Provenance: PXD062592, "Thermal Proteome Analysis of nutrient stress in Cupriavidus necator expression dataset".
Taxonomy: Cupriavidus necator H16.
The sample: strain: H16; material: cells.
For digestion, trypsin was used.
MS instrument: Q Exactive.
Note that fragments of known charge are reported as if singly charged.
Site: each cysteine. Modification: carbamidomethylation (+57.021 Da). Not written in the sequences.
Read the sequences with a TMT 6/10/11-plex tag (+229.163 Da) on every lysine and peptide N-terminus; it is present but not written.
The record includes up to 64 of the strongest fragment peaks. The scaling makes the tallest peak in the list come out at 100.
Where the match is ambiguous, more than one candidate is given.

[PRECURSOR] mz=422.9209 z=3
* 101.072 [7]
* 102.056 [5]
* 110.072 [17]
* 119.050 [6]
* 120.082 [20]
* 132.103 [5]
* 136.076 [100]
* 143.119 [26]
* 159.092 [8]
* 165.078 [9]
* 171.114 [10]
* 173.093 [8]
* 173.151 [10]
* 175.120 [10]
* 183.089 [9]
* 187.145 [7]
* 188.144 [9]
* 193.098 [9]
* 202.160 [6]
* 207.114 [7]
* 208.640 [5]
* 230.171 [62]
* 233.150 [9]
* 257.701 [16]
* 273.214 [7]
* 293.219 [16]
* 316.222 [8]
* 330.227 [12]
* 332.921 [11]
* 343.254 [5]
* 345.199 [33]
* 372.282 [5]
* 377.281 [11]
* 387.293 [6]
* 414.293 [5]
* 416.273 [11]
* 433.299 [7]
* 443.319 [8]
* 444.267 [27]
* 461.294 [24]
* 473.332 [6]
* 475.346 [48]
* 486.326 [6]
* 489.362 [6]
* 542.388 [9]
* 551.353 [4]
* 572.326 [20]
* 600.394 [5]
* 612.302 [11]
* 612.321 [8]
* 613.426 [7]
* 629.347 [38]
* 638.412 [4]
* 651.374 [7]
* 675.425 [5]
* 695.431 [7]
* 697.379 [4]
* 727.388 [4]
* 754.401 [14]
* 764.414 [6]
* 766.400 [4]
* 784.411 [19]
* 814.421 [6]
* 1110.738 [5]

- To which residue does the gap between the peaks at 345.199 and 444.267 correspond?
  The step is 99.068; valine (V) has residue mass 99.068 and matches it.

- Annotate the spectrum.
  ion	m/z
imm. Q	101.072
imm. Y	136.076
tag ion	230.171
b1	345.199
a2	416.273
b2	444.267
y2	475.346
b3	572.326
b4-NH3	612.321
b4	629.347
y3	638.412
y4	695.431

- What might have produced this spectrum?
  DVQGYVK
Assignment confidence: 98%

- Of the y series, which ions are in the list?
  y2, y3 and y4.

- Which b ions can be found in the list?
  b1, b2, b3 and b4.